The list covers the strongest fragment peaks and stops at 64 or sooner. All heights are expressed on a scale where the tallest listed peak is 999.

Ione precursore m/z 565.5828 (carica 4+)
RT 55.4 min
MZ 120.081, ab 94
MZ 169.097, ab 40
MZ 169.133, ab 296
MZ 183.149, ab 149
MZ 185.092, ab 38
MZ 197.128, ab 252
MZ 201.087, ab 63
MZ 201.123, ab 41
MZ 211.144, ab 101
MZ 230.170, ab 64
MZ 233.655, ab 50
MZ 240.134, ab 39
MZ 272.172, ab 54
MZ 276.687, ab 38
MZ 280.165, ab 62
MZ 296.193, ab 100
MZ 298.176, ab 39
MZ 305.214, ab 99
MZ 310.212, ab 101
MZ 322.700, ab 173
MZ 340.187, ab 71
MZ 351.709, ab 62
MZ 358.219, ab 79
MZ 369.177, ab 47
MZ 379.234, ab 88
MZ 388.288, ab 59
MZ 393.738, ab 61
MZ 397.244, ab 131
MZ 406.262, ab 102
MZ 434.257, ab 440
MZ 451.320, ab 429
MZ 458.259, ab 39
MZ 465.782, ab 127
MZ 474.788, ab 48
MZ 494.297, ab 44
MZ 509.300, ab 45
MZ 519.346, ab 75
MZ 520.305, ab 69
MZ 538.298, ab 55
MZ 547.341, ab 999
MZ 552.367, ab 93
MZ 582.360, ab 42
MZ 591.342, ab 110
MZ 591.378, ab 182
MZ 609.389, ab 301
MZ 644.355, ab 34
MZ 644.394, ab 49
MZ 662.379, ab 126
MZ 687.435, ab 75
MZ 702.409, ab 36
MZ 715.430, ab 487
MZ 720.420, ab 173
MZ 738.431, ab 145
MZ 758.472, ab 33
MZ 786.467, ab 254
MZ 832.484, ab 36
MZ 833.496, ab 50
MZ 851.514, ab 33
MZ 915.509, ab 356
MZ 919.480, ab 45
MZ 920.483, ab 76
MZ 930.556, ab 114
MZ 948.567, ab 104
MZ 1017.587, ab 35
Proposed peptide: (tmtpro)-ELPAAEPVLSPLEGTK(tmtpro) (almost certain)
Mass error: +0.1 ppm | Source protein: Polymerase delta-interacting protein 3 (POLDIP3, Q9BY77) | Location: 266-281
Interpreted peaks:
- int. PA, 169.097
- int. PV-CO, 169.133
- int. LP-CO, 183.149
- int. SP, 185.092
- int. PV, 197.128
- int. AE, 201.087
- int. LS, 201.123
- int. LP, 211.144
- int. PAA, 240.134
- y2++, 276.687
- int. LSP-H2O, 280.165
- y3-H2O++, 296.193
- int. LSP, 298.176
- tag ion, 305.214
- int. PVL, 310.212
- int. PLE, 340.187
- int. PAAE, 369.177
- int. PVLS, 397.244
- a1, 406.262
- b1, 434.257
- y1, 451.320
- y6-H2O++, 465.782
- y6++, 474.788
- int. PVLSP, 494.297
- y7-H2O++, 509.300
- a2, 519.346
- b2, 547.341
- y2, 552.367
- y3-H2O, 591.378
- y3, 609.389
- b3, 644.394
- a4, 687.435
- b4, 715.430
- y4-H2O, 720.420
- y4, 738.431
- a5, 758.472
- b5, 786.467
- y5, 851.514
- b6, 915.509
- y6-H2O, 930.556
- y6, 948.567
- y7-H2O, 1017.587

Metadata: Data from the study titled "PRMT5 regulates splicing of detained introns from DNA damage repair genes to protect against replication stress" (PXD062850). This sample is of Homo sapiens origin. Recorded for this sample: material: Merkel cell carcinoma cells. Cleaved with trypsin. Which instrument and fragmentation? Orbitrap Eclipse and HCD.